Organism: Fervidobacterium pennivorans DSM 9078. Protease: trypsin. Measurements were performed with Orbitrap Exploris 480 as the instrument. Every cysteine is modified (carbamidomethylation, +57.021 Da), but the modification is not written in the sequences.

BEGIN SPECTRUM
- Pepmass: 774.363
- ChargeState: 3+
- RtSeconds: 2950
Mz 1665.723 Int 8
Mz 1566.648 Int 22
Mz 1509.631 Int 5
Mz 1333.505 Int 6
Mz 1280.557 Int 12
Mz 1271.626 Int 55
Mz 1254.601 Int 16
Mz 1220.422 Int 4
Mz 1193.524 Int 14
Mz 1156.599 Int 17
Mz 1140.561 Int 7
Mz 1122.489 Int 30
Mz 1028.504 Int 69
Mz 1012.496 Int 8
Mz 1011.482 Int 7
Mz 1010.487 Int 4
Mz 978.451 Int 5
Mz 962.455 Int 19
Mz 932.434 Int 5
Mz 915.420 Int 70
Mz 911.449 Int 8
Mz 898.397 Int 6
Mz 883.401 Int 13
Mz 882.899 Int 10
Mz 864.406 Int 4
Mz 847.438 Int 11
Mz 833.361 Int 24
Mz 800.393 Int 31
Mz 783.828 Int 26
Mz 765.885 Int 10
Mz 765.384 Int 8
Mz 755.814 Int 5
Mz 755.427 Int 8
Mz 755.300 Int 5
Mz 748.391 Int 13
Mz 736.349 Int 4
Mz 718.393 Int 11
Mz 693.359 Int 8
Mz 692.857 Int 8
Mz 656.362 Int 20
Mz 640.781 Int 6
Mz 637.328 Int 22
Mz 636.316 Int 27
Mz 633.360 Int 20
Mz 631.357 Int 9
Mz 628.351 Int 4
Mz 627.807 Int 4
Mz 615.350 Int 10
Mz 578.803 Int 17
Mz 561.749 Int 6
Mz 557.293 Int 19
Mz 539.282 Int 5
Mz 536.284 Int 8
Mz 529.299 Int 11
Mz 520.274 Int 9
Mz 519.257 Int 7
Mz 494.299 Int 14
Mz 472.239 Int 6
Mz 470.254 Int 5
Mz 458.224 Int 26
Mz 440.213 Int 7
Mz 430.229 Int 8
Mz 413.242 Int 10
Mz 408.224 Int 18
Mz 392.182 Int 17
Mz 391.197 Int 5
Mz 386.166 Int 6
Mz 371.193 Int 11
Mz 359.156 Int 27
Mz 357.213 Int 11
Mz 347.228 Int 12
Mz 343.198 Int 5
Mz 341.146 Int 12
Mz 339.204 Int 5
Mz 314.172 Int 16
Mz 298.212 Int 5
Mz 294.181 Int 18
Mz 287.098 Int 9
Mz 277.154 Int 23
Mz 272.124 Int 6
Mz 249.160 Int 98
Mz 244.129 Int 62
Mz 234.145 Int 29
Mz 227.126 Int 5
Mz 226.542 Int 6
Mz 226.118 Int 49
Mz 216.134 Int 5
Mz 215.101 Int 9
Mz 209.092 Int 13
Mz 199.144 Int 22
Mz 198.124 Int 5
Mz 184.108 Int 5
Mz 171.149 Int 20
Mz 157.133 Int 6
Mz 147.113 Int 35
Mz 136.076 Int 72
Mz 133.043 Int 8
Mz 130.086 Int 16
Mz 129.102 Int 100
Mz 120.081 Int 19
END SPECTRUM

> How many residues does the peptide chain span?
22 amino acid residues.

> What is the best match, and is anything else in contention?
DKDVVVVGGGDSACDESHFLSK (99%)

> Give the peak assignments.
y1-H2O	129.102
b2	244.129
b2-H2O	226.118
y1	147.113
y9	1122.489
y2	234.145
b3	359.156
b4	458.224
y15^2+	783.828
y16^2+	833.361
y15	1566.648
b6	656.362
y8	962.455
b5	557.293
immonium F	120.081
int DVV	314.172
y1-NH3	130.086
y4	494.299
y10	1193.524
y17^2+ 13C	883.401
y3	347.228
y11	1280.557
b3-H2O	341.146
y6	718.393
y7	847.438
a5	529.299
y17^2+	882.899
int DVVV	413.242
y5	631.357
int GGGD	287.098
b7	755.427
a4	430.229
immonium C(cam)	133.043
y16	1665.723
b4-H2O	440.213
y11^2+	640.781
y9^2+	561.749
int KDV	343.198
a2	216.134
y14	1509.631
y18^2+	932.434
b5-H2O	539.282
int VVV	298.212

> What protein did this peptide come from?
Thioredoxin reductase (Ferpe_1185, H9UCN5), residues 158 to 179.

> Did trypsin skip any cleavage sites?
The sequence shows 1: after K2.

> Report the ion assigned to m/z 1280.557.
That peak, m/z 1280.557, is y11: the last 11 residues (SACDESHFLSK), charge 1+.

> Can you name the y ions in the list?
y1, y2, y3, y4, y5, y6, y7, y8, y9, y10, y11, y14, y15, y16, y17 and y18.